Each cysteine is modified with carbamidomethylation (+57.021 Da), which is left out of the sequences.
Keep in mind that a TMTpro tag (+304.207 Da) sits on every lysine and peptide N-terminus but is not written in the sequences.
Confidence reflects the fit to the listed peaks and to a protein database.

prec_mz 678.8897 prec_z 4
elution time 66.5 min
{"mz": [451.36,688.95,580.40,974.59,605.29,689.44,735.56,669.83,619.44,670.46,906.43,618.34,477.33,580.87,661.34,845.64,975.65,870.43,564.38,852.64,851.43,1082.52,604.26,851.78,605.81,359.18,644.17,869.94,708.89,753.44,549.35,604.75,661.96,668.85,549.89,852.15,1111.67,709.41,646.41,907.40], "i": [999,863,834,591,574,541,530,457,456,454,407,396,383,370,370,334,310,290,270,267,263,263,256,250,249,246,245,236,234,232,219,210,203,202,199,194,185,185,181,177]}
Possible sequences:
1. LTVVGAEPHQPYDRPPLSK, probability 0.90
PTMs: only the fixed ones | Formula: C111[13C]14H200N28[15N]4O34 | Precursor error: +1.5 ppm | Intensity explained: 40% | Backbone bonds with an ion: 5 of 18 | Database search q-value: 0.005 | From protein: Ferredoxin reductase (KY5_1136c, A0A291Q3V5) | Protein's organism: Streptomyces formicae | Residues whose order the peaks leave open: L1-V3, V4-E7, P8-H9, P11-S18
What each peak is: y1 (451.36); y12³⁺ (580.40); b9²⁺ (605.29); b3 (618.34); b10²⁺ (668.85); y9²⁺ (688.95); b11-NH3²⁺ or b11-H2O²⁺ (708.89); y5 or b6 (845.64); y12²⁺ (870.43); b7 (974.59); b7 M+1 (975.65)

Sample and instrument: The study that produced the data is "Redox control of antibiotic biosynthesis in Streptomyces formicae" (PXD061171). organism=Streptomyces formicae. Experimental condition: material: whole-cell biomass; medium: SFM agar; time: 5 days growth. For digestion, trypsin was used. Note that the data were acquired on Orbitrap Eclipse with CID fragmentation. MS2 resolution: low (0.5 m/z tolerance).